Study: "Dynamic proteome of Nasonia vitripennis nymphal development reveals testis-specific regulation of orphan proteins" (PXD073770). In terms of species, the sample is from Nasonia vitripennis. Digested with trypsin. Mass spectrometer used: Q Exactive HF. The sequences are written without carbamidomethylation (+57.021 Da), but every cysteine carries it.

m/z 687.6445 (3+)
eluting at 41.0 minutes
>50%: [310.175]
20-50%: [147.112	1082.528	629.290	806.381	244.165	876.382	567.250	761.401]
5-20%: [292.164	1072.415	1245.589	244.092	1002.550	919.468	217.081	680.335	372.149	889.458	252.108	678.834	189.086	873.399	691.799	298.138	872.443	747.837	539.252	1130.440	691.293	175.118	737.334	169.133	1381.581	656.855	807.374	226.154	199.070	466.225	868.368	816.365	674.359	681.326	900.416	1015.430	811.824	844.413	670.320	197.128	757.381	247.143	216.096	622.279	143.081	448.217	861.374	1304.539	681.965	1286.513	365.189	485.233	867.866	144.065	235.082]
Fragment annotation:
- y1, 147.112
- y2, 310.175
- y5, 629.290
- y6, 757.381
- y7, 844.413
- y8 2+, 466.225
- y12, 1381.581
- y12 2+, 691.293
- y13 2+, 747.837
- y14 2+, 816.365
- y15 2+, 873.399
- b2, 217.081
- b5, 567.250
- b6, 680.335
- b8, 900.416
- b9, 1015.430
- b12, 1304.539
- b16 2+, 876.382
- y14-H2O 2+, 807.374
- b2-H2O, 199.070
- b3-H2O, 298.138
- b12-H2O, 1286.513
- b16-NH3 2+, 867.866
- a2, 189.086
- a5, 539.252
- prec-NH3 3+, 681.965
- int NH, 252.108
- int NHI, 365.189
- int KGFD, 448.217
- y12 2+ isotope, 691.799
- b16-NH3 2+ isotope, 868.368
Interpretation: DTVNHIGYDDSSKGFDYK - confident
PTMs: none; Calculated mass: 2059.9123 Da; Mass error: -0.3 ppm; Matched intensity: 53%; Bonds covered: 13 of 17; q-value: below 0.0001; Protein match: S-adenosylmethionine synthase (A0A7M7TDD1); Precursor neutral mass: 2059.912 Da
Probable co-eluting peptide: KYYICIEGTAR (2+), giving y1 175.118, b2 292.164, y7 806.381, y8 919.468, y9 1082.528, y10 1245.589